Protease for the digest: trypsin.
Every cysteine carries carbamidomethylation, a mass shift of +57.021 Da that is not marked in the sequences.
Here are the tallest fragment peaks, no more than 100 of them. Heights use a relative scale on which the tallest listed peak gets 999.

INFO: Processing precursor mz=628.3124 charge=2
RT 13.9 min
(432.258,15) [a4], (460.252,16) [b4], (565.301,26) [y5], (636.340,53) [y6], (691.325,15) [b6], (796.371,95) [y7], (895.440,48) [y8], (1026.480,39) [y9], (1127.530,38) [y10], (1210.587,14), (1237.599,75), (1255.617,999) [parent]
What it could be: {"KTMVCAGGYIR": "confident, 99%"}
Elemental formula: C53H90N16O15S2 | Theoretical neutral mass: 1254.6213 Da | Precursor error: -8.8 ppm | Share of listed intensity explained: 94% | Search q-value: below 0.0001 | Protein match: Chymotrypsin-like elastase family member 3A (CELA3A, P09093) | Protein positions: 200-210 | Species: Homo sapiens | Observed mass: 1254.610 Da | Order taken from the database: G7-R11